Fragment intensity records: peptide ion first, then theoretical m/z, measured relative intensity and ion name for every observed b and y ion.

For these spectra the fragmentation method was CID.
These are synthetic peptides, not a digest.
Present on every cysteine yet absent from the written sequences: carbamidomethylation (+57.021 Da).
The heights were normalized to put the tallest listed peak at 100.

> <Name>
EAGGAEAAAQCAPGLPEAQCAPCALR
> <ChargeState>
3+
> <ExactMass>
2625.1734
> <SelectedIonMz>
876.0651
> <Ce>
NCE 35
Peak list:
1. 258.108;1 [b3]
2. 260.139;1 [y4++]
3. 288.203;2 [y2]
4. 315.130;1 [b4]
5. 344.184;3 [y6++]
6. 359.240;3 [y3]
7. 386.167;1 [b5]
8. 424.199;2 [y7++]
9. 488.229;3 [y8++]
10. 515.210;4 [b6]
11. 519.271;1 [y4]
12. 586.247;8 [b7]
13. 588.268;9 [y10++]
14. 616.324;36 [y5]
15. 636.795;100 [y11++]
16. 657.284;7 [b8]
17. 687.361;11 [y6]
18. 693.337;8 [y12++]
19. 728.321;17 [b9]
20. 770.374;47 [y14++]
21. 805.893;10 [y15++]
22. 847.391;14 [y7]
23. 856.380;26 [b10]
24. 949.937;9 [y17++]
25. 975.450;10 [y8]
26. 985.456;14 [y18++]
27. 1016.410;9 [b11]
28. 1020.974;4 [y19++]
29. 1046.487;6 [y9]
30. 1056.493;11 [y20++]
31. 1087.447;48 [b12]
32. 1156.533;4 [y22++]
33. 1175.530;5 [y10]
34. 1184.500;4 [b13]
35. 1213.554;1 [y24++]
36. 1241.521;4 [b14]
37. 1272.582;27 [y11]
38. 1354.606;43 [b15]
39. 1442.688;3 [y13]
40. 1451.658;6 [b16]
41. 1539.741;1 [y14]
42. 1580.701;1 [b17]
43. 1779.797;1 [b19]

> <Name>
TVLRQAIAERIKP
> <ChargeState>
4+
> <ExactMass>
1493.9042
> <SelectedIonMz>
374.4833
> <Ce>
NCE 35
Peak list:
1. 116.071;1 [y1]
2. 179.128;1 [y3++]
3. 201.123;5 [b2]
4. 235.658;1 [b4++]
5. 238.482;1 [y6+++]
6. 244.166;1 [y2]
7. 257.179;1 [y4++]
8. 276.176;1 [y7+++]
9. 299.687;1 [b5++]
10. 299.855;1 [y8+++]
11. 314.207;1 [b3]
12. 335.206;1 [b6++]
13. 342.542;1 [y9+++]
14. 357.219;2 [y6++]
15. 357.250;2 [y3]
16. 380.228;1 [b10+++]
17. 391.748;1 [b7++]
18. 394.575;2 [y10+++]
19. 413.761;1 [y7++]
20. 417.923;1 [b11+++]
21. 432.270;100 [y11+++]
22. 449.279;1 [y8++]
23. 465.293;8 [y12+++]
24. 470.309;1 [b4]
25. 513.309;1 [y9++]
26. 513.351;1 [y4]
27. 591.359;1 [y10++]
28. 598.367;1 [b5]
29. 626.380;1 [b11++]
30. 642.393;1 [y5]
31. 669.404;1 [b6]
32. 690.428;1 [b12++]
33. 697.436;1 [y12++]
34. 713.430;1 [y6]
35. 782.488;1 [b7]

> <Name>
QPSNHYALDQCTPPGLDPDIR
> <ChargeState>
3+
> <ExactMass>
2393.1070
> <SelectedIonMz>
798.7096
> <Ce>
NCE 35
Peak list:
1. 226.119;1 [b2]
2. 288.203;44 [y2]
3. 308.158;1 [y5++]
4. 313.151;1 [b3]
5. 364.701;1 [y6++]
6. 393.211;1 [y7++]
7. 403.230;1 [y3]
8. 427.194;1 [b4]
9. 441.738;2 [y8++]
10. 456.222;1 [b8++]
11. 490.264;76 [y9++]
12. 500.283;30 [y4]
13. 513.736;2 [b9++]
14. 540.788;11 [y10++]
15. 564.253;1 [b5]
16. 577.765;3 [b10++]
17. 615.310;15 [y5]
18. 620.803;2 [y11++]
19. 657.780;4 [b11++]
20. 684.832;6 [y12++]
21. 708.304;34 [b12++]
22. 727.316;2 [b6]
23. 728.394;4 [y6]
24. 742.346;5 [y13++]
25. 756.830;15 [b13++]
26. 785.415;6 [y7]
27. 805.357;1 [b14++]
28. 833.868;1 [b15++]
29. 834.406;3 [y15++]
30. 882.468;30 [y8]
31. 890.410;8 [b16++]
32. 911.437;2 [b8]
33. 915.938;2 [y16++]
34. 947.923;20 [b17++]
35. 979.521;100 [y9]
36. 984.468;1 [y17++]
37. 996.449;1 [b18++]
38. 1026.464;4 [b9]
39. 1041.489;1 [y18++]
40. 1053.963;23 [b19++]
41. 1080.568;14 [y10]
42. 1085.005;1 [y19++]
43. 1133.531;1 [y20++]
44. 1154.522;1 [b10]
45. 1240.599;3 [y11]
46. 1314.553;1 [b11]
47. 1368.658;1 [y12]
48. 1415.601;13 [b12]
49. 1483.685;1 [y13]
50. 1512.654;1 [b13]
51. 1667.806;1 [y15]

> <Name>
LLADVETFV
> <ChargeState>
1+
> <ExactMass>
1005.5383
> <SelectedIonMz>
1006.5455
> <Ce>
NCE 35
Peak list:
1. 298.213;1 [b3]
2. 413.239;3 [b4]
3. 495.245;1 [y4]
4. 512.308;7 [b5]
5. 594.313;1 [y5]
6. 641.350;10 [b6]
7. 709.340;1 [y6]
8. 742.398;22 [b7]
9. 780.377;2 [y7]
10. 889.467;100 [b8]
11. 893.461;1 [y8]

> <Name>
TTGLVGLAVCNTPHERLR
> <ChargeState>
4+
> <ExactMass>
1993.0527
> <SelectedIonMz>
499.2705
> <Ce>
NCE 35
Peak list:
1. 175.119;5 [y1]
2. 203.103;10 [b2]
3. 222.656;1 [y3++]
4. 260.124;2 [b3]
5. 269.824;2 [y6+++]
6. 287.177;1 [y4++]
7. 288.203;1 [y2]
8. 303.507;1 [y7+++]
9. 341.521;3 [y8+++]
10. 373.208;3 [b4]
11. 394.865;18 [y9+++]
12. 404.233;8 [y6++]
13. 427.888;21 [y10+++]
14. 444.304;1 [y3]
15. 451.567;34 [y11+++]
16. 454.757;6 [y7++]
17. 472.277;10 [b5]
18. 489.261;5 [y12+++]
19. 508.268;5 [y13+++]
20. 511.778;17 [y8++]
21. 529.298;5 [b6]
22. 541.291;31 [y14+++]
23. 569.626;2 [b16+++]
24. 573.347;1 [y4]
25. 578.986;3 [y15+++]
26. 591.793;100 [y9++]
27. 597.993;96 [y16+++]
28. 607.321;6 [b17+++]
29. 631.676;7 [y17+++]
30. 641.328;58 [y10++]
31. 642.382;31 [b7]
32. 676.846;21 [y11++]
33. 710.406;1 [y5]
34. 711.364;1 [b14++]
35. 713.419;11 [b8]
36. 733.388;3 [y12++]
37. 761.899;23 [y13++]
38. 807.458;1 [y6]
39. 811.433;9 [y14++]
40. 812.488;5 [b9]
41. 867.975;1 [y15++]
42. 896.486;1 [y16++]
43. 908.506;1 [y7]
44. 910.478;1 [b17++]

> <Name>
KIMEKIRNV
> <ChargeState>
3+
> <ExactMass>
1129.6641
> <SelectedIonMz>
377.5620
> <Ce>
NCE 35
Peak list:
1. 118.086;1 [y1]
2. 187.117;1 [b3++]
3. 232.129;1 [y2]
4. 242.186;1 [b2]
5. 251.161;6 [y4++]
6. 251.638;1 [b4++]
7. 315.208;8 [y5++]
8. 315.686;8 [b5++]
9. 372.228;20 [b6++]
10. 373.227;1 [b3]
11. 379.730;1 [y6++]
12. 388.230;9 [y3]
13. 445.250;28 [y7++]
14. 450.278;1 [b7++]
15. 501.792;100 [y8++]
16. 502.269;100 [b4]
17. 629.409;2 [y5]
18. 630.364;2 [b5]
19. 743.448;1 [b6]
20. 758.452;2 [y6]
21. 889.492;1 [y7]
22. 899.549;1 [b7]

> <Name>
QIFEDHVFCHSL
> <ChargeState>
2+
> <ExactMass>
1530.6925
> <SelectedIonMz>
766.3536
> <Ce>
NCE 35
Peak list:
1. 219.134;1 [y2]
2. 242.150;5 [b2]
3. 356.193;30 [y3]
4. 381.684;1 [y6++]
5. 389.218;6 [b3]
6. 435.211;1 [b7++]
7. 450.213;7 [y7++]
8. 507.727;10 [y8++]
9. 508.745;1 [b8++]
10. 516.224;40 [y4]
11. 518.261;6 [b4]
12. 572.248;7 [y9++]
13. 633.288;15 [b5]
14. 645.782;74 [y10++]
15. 657.290;60 [b10++]
16. 663.292;89 [y5]
17. 700.806;100 [b11++]
18. 702.324;17 [y11++]
19. 770.347;2 [b6]
20. 869.415;38 [b7]
21. 899.419;73 [y7]
22. 1014.446;41 [y8]
23. 1016.484;27 [b8]
24. 1143.489;22 [y9]
25. 1176.514;28 [b9]
26. 1290.557;62 [y10]
27. 1313.573;6 [b10]
28. 1403.641;1 [y11]